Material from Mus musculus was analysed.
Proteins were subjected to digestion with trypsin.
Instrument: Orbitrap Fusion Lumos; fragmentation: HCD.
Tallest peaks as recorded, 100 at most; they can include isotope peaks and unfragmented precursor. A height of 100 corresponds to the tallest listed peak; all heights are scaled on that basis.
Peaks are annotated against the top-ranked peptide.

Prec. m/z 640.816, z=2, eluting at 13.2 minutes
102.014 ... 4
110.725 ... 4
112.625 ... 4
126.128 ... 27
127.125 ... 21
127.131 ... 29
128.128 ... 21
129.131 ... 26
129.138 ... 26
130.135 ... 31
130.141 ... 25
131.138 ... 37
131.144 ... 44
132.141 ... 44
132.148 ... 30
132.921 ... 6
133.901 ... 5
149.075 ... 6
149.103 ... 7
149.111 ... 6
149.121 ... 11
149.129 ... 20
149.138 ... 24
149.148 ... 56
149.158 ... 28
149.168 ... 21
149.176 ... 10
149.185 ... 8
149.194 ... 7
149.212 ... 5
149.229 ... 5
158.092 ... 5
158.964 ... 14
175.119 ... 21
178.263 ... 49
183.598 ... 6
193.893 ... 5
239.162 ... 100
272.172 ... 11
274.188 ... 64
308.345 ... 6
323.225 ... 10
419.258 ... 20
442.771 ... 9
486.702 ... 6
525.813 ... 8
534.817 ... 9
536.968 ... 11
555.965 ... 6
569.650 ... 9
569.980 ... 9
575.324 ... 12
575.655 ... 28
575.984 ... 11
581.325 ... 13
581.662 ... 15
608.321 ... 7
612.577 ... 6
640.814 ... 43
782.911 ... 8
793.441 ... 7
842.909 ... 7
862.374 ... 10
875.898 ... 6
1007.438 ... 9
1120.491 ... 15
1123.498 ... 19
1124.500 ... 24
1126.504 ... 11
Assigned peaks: 175.119: y1 +R, 274.188: y2 +V, 862.374: y7, 419.258: b1 +[+304.2071]-N, 1007.438: b6, 158.092: y1-17, 640.814: precursor^2, 126.128: reporter ion, 127.125: reporter ion, 127.131: reporter ion, 128.128: reporter ion, 129.131: reporter ion, 129.138: reporter ion, 130.135: reporter ion, 130.141: reporter ion, 131.138: reporter ion, 131.144: reporter ion, 132.141: reporter ion, 132.148: reporter ion
Candidate: [+304.2071]-NPSC[+57.0215]EDVR
Estimated confidence: 0.90
Not ruled out: none found
Modified residues: a TMTpro tag on the N-terminus and carbamidomethylation on C4 | Theoretical neutral mass: 1279.6151 Da | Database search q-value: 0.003 | Protein match: 7SK snRNA methylphosphate capping enzyme (Mepce, Q8K3A9) | Protein positions: 403-410 | Neutral mass: 1279.617 Da